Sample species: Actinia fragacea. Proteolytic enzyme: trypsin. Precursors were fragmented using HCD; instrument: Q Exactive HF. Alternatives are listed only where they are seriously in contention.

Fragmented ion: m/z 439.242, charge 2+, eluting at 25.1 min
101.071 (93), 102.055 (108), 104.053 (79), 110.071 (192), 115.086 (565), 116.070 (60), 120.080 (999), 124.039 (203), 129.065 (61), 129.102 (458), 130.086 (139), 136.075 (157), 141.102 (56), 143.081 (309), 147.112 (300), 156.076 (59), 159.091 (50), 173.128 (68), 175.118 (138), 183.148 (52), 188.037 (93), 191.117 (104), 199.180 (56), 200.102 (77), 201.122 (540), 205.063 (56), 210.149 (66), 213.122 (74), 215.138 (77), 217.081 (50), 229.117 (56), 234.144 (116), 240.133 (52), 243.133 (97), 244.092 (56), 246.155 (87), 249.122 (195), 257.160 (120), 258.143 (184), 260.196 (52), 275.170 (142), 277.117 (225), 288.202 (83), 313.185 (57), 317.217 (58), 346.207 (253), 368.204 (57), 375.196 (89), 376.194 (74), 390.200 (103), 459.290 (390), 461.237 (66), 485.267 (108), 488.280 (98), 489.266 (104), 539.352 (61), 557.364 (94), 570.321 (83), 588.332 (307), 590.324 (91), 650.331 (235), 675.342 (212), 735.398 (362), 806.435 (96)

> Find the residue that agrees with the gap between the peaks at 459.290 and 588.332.
A gap of 129.042 fits glutamate (E), residue mass 129.043.

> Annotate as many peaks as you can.
147.112 -> y1 +K, 275.170 -> y2 +Q, 346.207 -> y3 +A, 459.290 -> y4 +L, 588.332 -> y5 +E, 735.398 -> y6 +F, 368.204 -> y6^2, 806.435 -> y7 +A, 143.081 -> b2 +AA, 129.102 -> y1-18, 130.086 -> y1-17, 257.160 -> y2-18, 258.143 -> y2-17, 570.321 -> y5-18, 115.086 -> a2, 200.102 -> internal AQ, 215.138 -> internal EL-28, 243.133 -> internal EL, 249.122 -> internal FE-28, 277.117 -> internal FE, 313.185 -> internal LAQ, 390.200 -> internal FEL, 461.237 -> internal AFEL, 101.071 -> Imm-Q, 102.055 -> Imm-E, 120.080 -> Imm-F

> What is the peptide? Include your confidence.
AAFELAQK (confidence 99%)

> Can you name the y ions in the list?
y1, y2, y3, y4, y5, y6 and y7.

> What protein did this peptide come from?
Stress-induced-phosphoprotein 1 (LOC116296946, A0A6P8I070, Actinia tenebrosa), residues 418 to 425.

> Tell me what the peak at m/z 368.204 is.
For m/z 368.204, the assignment is y6^2: the last 6 residues (FELAQK), charge 2+.

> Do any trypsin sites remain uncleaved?
Missed sites: 0.